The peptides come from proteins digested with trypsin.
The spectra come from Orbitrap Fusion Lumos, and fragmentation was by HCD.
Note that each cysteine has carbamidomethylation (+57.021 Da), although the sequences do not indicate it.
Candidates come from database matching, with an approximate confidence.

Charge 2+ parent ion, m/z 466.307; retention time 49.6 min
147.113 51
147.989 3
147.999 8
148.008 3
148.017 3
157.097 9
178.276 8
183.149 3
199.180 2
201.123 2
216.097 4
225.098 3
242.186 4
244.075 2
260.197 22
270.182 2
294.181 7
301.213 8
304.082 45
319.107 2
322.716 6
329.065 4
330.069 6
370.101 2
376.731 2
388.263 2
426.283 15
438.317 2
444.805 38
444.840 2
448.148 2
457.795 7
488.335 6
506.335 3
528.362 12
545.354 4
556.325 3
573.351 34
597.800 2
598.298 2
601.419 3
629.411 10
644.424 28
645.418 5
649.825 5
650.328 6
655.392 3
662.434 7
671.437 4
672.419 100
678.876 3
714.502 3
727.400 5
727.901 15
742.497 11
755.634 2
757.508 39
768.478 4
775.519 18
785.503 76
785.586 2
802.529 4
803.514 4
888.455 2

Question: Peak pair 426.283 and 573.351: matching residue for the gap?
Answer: The two peaks differ by 147.068; this matches phenylalanine (F), residue mass 147.068.

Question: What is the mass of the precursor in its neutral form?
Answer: 930.599 Da, the result of (m/z minus 1.00728) times 2.

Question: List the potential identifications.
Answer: (+43.01)-ILRFVIK - 85%; else none of these - 15%

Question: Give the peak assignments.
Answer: y1 = 147.113, b1 = 157.097, a2 = 242.186, y2 = 260.197, b2 = 270.182, y6++ = 388.263, b3 = 426.283, precursor-NH3++ = 457.795, y4 = 506.335, a4 = 545.354, b4-NH3 = 556.325, b4 = 573.351, a5 = 644.424, b5-NH3 = 655.392, y5 = 662.434, b5 = 672.419, a6 = 757.508, b6-NH3 = 768.478, y6 = 775.519, b6 = 785.503

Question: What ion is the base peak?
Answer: m/z 672.419 is b5: the first 5 residues (ILRFV), charge 1+.

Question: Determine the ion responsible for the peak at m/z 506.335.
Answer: The peak at m/z 506.335 is assigned to y4, which represents the last 4 residues (FVIK), charge 1+.

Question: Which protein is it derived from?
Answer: Ubiquitin carboxyl-terminal hydrolase 9X (USP9X, Q93008, Homo sapiens), residues 416 to 422 (shared; other genes: 3).

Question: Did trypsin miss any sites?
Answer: Missed sites: 1, after R3.